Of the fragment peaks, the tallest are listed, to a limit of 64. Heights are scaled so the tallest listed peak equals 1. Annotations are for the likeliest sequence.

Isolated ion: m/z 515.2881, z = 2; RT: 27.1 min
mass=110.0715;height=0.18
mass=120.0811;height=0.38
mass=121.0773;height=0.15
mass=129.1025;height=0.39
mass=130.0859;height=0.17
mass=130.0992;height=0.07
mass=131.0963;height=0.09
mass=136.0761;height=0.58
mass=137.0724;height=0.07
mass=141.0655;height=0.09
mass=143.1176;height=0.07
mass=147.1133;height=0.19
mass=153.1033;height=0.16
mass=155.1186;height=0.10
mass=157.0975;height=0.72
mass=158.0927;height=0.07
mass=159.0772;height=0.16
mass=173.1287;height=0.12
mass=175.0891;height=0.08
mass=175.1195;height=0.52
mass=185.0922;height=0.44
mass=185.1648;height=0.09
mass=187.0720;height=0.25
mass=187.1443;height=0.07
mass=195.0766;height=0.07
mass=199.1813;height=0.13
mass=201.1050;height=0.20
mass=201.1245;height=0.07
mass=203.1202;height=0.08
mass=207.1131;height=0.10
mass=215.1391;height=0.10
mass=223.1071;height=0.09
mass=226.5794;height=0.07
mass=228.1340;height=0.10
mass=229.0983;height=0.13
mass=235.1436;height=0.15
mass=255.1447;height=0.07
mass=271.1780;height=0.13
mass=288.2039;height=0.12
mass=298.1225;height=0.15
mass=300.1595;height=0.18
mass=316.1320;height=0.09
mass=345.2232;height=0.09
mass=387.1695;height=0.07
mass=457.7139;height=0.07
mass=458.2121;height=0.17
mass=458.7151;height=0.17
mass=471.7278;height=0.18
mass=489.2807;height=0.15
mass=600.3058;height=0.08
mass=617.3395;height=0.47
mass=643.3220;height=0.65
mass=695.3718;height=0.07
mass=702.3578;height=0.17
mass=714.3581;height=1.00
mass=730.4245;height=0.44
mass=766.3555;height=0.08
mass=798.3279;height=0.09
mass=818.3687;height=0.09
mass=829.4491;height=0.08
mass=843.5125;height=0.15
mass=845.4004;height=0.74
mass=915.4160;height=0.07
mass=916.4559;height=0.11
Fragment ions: 158.0927 y1-NH3, 159.0772 a2, 175.1195 y1, 187.0720 b2, 300.1595 b3, 489.2807 y4, 617.3395 y5, 730.4245 y6, 843.5125 y7
ID: GEIIQNLSR (98%)
Modified residues: none; Formula: C43H76N14O15; Mass error: +0.2 ppm; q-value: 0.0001
Likely also present: SPMAGTFYR, 2+, precursor 515.24. Ions: 185.0922 b2, 316.1320 b3, 387.1695 b4, 643.3220 y5, 714.3581 y6, 845.4004 y7

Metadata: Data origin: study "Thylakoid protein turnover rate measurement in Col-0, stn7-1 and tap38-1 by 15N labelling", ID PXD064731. This one is from Arabidopsis thaliana. The sample: strain: Col-0; genotype: wild type; treatment: 15N metabolic labelling. Digestion was done with trypsin. Spectra were acquired by HCD fragmentation; the instrument was Orbitrap Exploris 240.